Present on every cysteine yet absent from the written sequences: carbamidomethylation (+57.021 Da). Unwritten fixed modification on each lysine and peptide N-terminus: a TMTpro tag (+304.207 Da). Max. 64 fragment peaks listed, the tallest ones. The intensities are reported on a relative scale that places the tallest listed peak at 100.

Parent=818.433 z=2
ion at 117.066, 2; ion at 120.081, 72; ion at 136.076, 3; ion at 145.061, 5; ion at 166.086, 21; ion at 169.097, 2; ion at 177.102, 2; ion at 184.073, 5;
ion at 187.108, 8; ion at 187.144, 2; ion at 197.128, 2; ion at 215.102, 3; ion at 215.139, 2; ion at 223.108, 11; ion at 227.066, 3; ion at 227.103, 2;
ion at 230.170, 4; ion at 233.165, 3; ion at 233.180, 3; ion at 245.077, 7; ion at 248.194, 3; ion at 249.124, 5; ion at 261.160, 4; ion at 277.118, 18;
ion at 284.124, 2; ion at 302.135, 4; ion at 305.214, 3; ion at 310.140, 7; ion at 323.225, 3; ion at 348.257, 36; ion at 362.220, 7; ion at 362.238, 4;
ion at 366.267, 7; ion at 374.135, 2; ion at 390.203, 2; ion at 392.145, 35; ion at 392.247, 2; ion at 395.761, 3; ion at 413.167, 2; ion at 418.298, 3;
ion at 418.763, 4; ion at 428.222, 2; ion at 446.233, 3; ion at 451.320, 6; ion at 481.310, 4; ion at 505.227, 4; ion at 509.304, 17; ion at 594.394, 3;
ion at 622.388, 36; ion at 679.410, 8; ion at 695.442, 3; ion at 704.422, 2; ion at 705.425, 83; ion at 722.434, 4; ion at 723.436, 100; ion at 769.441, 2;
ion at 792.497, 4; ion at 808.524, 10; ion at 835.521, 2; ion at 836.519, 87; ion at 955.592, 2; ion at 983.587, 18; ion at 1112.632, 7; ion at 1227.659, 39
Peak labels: 166.086 (y1); 223.108 (y2); 310.140 (y3); 362.238 (b1); 509.304 (b2); 622.388 (b3); 723.436 (b4); 836.519 (b5); 983.587 (b6); 1112.632 (b7); 1227.659 (b8); 705.425 (b4-H2O); 481.310 (a2); 594.394 (a3); 695.442 (a4); 808.524 (a5); 955.592 (a6); 117.066 (int SG-CO); 145.061 (int SG); 169.097 (int VS-H2O); 187.108 (int VS); 187.144 (int LT-CO); 197.128 (int LT-H2O); 215.102 (int DV); 215.139 (int LT); 227.066 (int ED-H2O); 233.165 (int FL-CO); 245.077 (int ED); 249.124 (int FE-CO); 261.160 (int FL); 277.118 (int FE); 284.124 (int DVS-H2O); 302.135 (int DVS); 374.135 (int FED-H2O); 390.203 (int IFE); 392.145 (int FED); 505.227 (int IFED); 120.081 (imm(F)); 305.214 (whole tag)
Best candidate: GFLTIFEDVSGF (0.99)
Modifications: only the fixed ones; Explained intensity: 84%; Bonds covered: 11 of 11; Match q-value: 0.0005

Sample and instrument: In terms of species, the sample is from Rattus norvegicus. Experimental condition: material: hippocampus; time: aged (70 weeks old at start); tmt mix: ethanol gavage and water gavage rats; fraction: 10. Digestion was done with trypsin. MS used: Q Exactive HF.